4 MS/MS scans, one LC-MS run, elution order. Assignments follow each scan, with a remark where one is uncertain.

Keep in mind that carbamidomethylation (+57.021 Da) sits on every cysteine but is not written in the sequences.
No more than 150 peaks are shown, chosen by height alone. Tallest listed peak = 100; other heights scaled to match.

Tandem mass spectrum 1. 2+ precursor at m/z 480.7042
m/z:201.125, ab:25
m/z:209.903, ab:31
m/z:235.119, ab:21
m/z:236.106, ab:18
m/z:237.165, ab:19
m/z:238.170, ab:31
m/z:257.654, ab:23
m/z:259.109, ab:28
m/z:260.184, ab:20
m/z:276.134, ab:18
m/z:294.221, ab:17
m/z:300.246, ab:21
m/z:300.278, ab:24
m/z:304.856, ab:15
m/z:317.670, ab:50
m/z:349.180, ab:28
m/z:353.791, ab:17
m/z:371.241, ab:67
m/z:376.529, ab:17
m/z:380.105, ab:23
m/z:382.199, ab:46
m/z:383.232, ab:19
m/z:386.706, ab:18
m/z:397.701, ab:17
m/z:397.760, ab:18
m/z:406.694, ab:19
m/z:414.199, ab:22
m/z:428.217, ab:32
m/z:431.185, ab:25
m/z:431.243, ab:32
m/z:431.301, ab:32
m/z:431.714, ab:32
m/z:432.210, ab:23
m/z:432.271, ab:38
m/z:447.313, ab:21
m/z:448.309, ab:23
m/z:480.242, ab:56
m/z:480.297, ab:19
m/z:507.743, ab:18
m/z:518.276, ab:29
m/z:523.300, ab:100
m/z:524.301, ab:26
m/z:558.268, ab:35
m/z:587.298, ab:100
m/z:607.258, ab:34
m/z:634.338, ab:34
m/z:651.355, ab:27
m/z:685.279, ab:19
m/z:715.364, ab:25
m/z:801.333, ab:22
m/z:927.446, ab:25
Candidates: {"FQS[Phospho]M[Oxidation]PVR": "99%"}
Mass error: +0.3 ppm
Protein: M-phase inducer phosphatase 2 (CDC25B, P30305)
Peaks accounted for: 259.109 [b2-NH3] | 276.134 [b2] | 371.241 [y3] | 431.714 [prec-H3PO4 2+] | 518.276 [y4] | 587.298 [y5-H3PO4] | 685.279 [y5] | 715.364 [y6-H3PO4]

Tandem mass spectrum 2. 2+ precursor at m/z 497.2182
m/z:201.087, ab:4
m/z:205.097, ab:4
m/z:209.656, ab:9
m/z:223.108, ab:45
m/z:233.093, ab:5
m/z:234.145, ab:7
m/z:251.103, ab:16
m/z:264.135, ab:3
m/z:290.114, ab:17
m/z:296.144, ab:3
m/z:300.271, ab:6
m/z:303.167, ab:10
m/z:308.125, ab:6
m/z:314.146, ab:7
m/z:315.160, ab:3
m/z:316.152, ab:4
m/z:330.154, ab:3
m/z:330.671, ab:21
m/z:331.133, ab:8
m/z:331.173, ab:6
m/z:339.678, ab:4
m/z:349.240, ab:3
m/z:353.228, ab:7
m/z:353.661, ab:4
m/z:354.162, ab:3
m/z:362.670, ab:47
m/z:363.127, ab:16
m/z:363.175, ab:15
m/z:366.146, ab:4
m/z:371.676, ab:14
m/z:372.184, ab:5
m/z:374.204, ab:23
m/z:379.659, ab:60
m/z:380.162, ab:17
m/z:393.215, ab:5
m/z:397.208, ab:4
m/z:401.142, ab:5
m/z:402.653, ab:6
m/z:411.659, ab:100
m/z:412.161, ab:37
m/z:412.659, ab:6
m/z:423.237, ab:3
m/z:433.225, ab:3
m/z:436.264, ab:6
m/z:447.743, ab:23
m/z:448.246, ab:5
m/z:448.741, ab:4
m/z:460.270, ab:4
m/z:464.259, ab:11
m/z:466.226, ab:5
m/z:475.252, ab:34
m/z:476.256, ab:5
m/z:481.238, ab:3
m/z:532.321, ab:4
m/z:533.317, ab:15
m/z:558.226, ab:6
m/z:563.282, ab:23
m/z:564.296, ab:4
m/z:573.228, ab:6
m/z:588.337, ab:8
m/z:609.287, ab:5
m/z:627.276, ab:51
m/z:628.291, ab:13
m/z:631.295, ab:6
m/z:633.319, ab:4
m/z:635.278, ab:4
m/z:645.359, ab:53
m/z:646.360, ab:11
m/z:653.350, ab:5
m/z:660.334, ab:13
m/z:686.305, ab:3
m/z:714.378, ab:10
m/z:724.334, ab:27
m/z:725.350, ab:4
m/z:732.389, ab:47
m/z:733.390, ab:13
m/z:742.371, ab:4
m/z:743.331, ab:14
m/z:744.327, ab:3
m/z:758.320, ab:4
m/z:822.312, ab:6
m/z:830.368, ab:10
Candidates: {"YSGLTAS[Phospho]SK": "90%", "YSGLTASS[Phospho]K": "5%"}
Mass error: +0.3 ppm
Protein: Uncharacterized protein KIAA1143 (KIAA1143, Q96AT1)
Peaks accounted for for the first candidate: 223.108 [a2] | 233.093 [b2-H2O] | 234.145 [y2] | 251.103 [b2] | 290.114 [b3-H2O] | 303.167 [y3-H3PO4] | 308.125 [b3] | 374.204 [y4-H3PO4] | 401.142 [y3] | 475.252 [y5-H3PO4] | 476.256 [y5-H3PO4 isotope] | 573.228 [y5] | 588.337 [y6-H3PO4] | 645.359 [y7-H3PO4] | 646.360 [y7-H3PO4 isotope] | 686.305 [y6] | 732.389 [y8-H3PO4] | 733.390 [y8-H3PO4 isotope] | 743.331 [y7] | 744.327 [y7 isotope] | 830.368 [y8]

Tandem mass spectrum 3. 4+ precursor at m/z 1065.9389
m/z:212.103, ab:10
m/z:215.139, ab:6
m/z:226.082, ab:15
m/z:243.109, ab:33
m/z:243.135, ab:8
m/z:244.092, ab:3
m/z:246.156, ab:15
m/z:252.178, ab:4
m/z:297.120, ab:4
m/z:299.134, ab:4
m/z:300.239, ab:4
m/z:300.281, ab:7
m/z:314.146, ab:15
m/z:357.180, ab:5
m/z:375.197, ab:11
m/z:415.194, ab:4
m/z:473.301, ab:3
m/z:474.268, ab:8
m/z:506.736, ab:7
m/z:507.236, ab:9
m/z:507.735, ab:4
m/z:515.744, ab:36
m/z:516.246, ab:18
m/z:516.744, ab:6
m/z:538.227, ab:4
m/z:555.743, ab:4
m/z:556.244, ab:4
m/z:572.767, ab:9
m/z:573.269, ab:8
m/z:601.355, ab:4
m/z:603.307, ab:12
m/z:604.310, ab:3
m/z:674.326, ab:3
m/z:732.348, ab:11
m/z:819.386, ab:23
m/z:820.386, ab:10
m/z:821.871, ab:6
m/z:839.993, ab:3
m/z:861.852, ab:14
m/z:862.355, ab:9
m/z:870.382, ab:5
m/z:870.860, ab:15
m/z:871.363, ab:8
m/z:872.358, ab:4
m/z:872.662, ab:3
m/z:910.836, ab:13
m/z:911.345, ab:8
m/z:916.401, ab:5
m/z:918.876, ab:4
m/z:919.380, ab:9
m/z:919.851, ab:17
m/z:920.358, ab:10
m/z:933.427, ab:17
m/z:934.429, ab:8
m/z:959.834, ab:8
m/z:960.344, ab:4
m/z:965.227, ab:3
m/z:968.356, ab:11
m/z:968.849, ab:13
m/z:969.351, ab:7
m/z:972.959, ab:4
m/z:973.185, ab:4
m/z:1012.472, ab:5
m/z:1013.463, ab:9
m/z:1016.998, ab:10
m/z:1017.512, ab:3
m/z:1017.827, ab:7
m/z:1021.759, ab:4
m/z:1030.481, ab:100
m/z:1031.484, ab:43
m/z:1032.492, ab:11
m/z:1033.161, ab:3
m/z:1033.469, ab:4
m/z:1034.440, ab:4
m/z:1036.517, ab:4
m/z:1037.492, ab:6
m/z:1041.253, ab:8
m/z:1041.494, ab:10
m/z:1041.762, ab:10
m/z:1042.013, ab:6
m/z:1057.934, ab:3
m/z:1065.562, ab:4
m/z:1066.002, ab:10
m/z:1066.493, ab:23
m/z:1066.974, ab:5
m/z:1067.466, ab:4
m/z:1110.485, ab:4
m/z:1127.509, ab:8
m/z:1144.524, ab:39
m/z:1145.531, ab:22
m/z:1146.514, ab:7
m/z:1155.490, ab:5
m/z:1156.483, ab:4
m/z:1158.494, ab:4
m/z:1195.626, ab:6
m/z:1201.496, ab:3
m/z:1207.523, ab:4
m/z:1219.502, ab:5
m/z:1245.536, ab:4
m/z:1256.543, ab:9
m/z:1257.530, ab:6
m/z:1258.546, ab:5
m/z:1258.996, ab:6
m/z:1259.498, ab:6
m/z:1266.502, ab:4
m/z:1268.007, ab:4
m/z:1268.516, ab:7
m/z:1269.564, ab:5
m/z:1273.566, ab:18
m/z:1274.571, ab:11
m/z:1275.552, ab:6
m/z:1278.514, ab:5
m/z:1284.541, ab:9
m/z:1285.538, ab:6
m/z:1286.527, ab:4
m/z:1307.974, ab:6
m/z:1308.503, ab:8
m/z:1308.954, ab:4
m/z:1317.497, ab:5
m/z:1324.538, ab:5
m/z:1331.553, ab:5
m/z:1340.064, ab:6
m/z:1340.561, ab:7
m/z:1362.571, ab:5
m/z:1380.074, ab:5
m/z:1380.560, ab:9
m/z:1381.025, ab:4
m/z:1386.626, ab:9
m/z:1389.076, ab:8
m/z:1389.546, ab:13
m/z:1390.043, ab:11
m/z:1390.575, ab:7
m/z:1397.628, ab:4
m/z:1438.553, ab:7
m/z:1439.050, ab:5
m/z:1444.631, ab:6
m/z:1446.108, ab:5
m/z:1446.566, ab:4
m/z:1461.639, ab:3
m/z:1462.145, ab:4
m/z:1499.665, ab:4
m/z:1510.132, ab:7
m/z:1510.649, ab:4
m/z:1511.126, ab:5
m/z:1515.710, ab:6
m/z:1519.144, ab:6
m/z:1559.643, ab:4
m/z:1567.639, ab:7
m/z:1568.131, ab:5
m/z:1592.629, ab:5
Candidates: {"NQATSATSEKDNDDDQS[Phospho]DKGT[Phospho]YTIELENPNSEEVEAR": "20%", "NQATSATSEKDNDDDQS[Phospho]DKGTY[Phospho]TIELENPNSEEVEAR": "15%", "NQATSATSEKDNDDDQS[Phospho]DKGTYT[Phospho]IELENPNSEEVEAR": "10%", "NQATSATS[Phospho]EKDNDDDQS[Phospho]DKGTYTIELENPNSEEVEAR": "5%", "none of these": "50%"}
Peaks accounted for for the first candidate: 212.103 [internal-NP] | 215.139 [internal-TI] | 226.082 [b2-NH3] | 243.109 [b2] | 243.135 [internal-IE] | 244.092 [internal-DQ] | 246.156 [y2] | 297.120 [b3-NH3] | 299.134 [internal-PNS] | 314.146 [b3] | 357.180 [internal-LEN] | 375.197 [y3] | 415.194 [b4] | 474.268 [y4] | 506.736 [y9-H2O 2+] | 507.236 [y9-NH3 2+] | 507.735 [y9-NH3 2+ isotope] | 515.744 [y9 2+] | 516.246 [y9 2+ isotope] | 516.744 [y9 2+ 2nd isotope] | 572.767 [y10 2+] | 573.269 [y10 2+ isotope] | 603.307 [y5] | 604.310 [y5 isotope] | 732.348 [y6] | 819.386 [y7] | 820.386 [y7 isotope] | 916.401 [y8-NH3] | 933.427 [y8] | 934.429 [y8 isotope] | 1012.472 [y9-H2O] | 1013.463 [y9-NH3] | 1030.481 [y9] | 1031.484 [y9 isotope] | 1032.492 [y9 2nd isotope] | 1144.524 [y10] | 1145.531 [y10 isotope] | 1256.543 [y11-NH3] | 1273.566 [y11] | 1274.571 [y11 isotope] | 1307.974 [b23-H2O 2+] | 1324.538 [b24-H3PO4 2+] | 1362.571 [b13] | 1510.132 [b27-H3PO4 2+] | 1592.629 [b15]

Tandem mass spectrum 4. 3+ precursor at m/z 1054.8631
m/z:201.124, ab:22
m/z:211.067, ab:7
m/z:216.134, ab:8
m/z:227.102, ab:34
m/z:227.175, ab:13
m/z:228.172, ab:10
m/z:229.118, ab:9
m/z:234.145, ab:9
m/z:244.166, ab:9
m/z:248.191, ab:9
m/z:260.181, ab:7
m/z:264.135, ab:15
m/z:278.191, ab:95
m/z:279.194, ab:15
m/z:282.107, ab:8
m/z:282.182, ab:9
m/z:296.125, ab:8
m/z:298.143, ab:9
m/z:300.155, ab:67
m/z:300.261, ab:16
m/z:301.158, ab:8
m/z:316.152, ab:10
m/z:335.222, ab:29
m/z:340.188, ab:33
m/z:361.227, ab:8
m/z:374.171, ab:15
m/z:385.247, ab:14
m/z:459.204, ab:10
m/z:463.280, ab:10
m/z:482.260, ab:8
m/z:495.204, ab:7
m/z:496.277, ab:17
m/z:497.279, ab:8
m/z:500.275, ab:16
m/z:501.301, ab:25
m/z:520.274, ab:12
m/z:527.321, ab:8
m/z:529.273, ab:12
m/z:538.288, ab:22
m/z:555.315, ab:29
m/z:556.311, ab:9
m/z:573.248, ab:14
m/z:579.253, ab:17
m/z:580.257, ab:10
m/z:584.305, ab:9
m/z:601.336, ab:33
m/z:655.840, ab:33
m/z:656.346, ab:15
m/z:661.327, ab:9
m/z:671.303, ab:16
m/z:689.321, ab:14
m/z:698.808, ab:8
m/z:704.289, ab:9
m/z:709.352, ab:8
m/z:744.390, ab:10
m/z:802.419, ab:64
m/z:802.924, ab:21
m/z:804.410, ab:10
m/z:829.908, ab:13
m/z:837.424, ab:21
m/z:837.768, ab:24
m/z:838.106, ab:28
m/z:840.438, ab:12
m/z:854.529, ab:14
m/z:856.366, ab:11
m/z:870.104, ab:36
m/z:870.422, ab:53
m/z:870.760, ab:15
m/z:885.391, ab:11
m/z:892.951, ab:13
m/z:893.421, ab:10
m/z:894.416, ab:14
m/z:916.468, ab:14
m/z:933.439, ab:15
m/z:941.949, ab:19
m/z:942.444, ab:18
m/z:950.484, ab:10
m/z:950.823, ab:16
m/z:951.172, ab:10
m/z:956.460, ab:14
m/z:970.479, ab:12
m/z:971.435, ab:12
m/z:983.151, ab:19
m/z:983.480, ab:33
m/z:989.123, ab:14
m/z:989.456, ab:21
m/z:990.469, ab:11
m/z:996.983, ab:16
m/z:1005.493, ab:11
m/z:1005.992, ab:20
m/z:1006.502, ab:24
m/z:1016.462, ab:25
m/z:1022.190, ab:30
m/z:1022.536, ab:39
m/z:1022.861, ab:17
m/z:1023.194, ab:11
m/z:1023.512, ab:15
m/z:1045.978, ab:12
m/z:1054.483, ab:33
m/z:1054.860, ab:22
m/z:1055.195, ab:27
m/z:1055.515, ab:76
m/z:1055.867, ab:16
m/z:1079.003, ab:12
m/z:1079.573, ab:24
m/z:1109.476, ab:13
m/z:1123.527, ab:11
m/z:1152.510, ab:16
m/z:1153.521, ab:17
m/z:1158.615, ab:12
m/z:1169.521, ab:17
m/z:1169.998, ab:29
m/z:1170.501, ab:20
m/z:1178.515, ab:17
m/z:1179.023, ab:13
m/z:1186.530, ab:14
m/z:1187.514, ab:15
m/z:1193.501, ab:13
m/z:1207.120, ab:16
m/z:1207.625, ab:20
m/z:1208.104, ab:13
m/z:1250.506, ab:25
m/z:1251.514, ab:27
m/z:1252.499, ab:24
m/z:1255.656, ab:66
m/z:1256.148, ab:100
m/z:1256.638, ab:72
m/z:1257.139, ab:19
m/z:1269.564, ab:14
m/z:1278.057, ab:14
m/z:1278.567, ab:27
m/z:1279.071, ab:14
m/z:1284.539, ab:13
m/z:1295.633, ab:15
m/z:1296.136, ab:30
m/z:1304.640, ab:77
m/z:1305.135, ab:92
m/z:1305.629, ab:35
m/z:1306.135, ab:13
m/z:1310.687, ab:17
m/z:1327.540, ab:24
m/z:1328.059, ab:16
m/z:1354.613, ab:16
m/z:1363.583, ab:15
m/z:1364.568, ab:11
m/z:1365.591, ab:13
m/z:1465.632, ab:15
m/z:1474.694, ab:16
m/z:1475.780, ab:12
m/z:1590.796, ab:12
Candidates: {"SKPELPPGLSPEATAPVT[Phospho]PSRPEGGEPGLSK": "85%", "none of these": "15%"}
Mass error: +0.9 ppm
Protein: Partner of Y14 and mago (PYM1, Q9BRP8)
Peaks accounted for: 216.134 [b2] | 234.145 [y2] | 298.143 [internal-PEA] | 340.188 [internal-PEL] | 501.301 [y5] | 527.321 [a5] | 538.288 [b5-NH3] | 555.315 [b5] | 655.840 [y13 2+] | 656.346 [y13 2+ isotope] | 744.390 [y8] | 970.479 [y10] | 983.151 [y29 3+] | 983.480 [y29 3+ isotope] | 1054.860 [prec 3+] | 1055.195 [prec 3+ isotope] | 1207.120 [y25-H3PO4 2+] | 1207.625 [y25-H3PO4 2+ isotope] | 1255.656 [y26-H3PO4 2+] | 1256.148 [y26-H3PO4 2+ isotope] | 1295.633 [y26-H2O 2+] | 1296.136 [y26-NH3 2+] | 1304.640 [y26 2+] | 1305.135 [y26 2+ isotope] | 1305.629 [y26 2+ 2nd isotope] | 1306.135 [y26 2+ 3rd isotope] | 1475.780 [b15]

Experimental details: In terms of species, the sample is from Homo sapiens. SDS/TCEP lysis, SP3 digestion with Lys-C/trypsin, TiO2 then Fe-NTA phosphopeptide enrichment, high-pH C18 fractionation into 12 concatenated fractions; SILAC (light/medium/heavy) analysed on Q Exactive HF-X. The sample: strain: Jurkat (CD22BBz CAR clone) co-incubated with NALM6; material: cells; time: 15 min co-incubation; extract: phosphopeptides (TiO2 and Fe-NTA enrichment); fraction: high pH fraction 5. Cleaved with trypsin. Spectra from Q Exactive HF-X, fragmentation method HCD.